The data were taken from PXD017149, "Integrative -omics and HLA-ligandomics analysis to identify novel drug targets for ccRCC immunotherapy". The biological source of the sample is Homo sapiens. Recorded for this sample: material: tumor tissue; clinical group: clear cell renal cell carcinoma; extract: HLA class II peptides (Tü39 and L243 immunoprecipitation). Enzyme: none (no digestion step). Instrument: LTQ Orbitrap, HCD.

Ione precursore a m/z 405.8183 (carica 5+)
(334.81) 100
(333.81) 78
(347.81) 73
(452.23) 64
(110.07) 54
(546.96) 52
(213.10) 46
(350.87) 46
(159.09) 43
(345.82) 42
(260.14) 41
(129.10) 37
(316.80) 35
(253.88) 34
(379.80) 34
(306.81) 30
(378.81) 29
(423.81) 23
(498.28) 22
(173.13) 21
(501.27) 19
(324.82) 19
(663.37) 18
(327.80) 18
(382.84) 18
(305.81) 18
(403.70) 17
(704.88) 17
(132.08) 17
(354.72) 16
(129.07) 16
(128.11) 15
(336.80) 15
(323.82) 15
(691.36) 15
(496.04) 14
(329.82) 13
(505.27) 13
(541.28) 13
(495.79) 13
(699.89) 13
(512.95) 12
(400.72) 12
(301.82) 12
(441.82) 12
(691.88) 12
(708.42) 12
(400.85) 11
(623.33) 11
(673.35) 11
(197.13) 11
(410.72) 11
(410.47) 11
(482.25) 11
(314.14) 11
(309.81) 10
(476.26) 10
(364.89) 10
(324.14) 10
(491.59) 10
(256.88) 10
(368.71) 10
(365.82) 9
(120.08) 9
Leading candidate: VTWHKRGGSLPARHQTHG
ID confidence: 90%
Modifications: none | Molecular formula: C88H137N33O23 | Calculated monoisotopic mass: 2024.0565 Da | Matched intensity: 25% | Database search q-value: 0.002 | From protein: Basement membrane-specific heparan sulfate proteoglycan core protein (HSPG2, P98160) | Position in protein: 2183-2200 | Protein's organism: Homo sapiens | Precursor neutral mass: 2024.055 Da | Order taken from the database: V1-W3, K5-S9, A12-Q15, H17-G18
Marked peaks: imm. H = 110.07, imm. W = 159.09, a2 = 173.13, y2 = 213.10, y8³⁺ = 301.82, y3 = 314.14, y7²⁺ = 403.70, y8²⁺ = 452.23, y14³⁺ = 501.27, b9²⁺ = 505.27, y15³⁺ = 546.96, int(PARHQT) = 691.36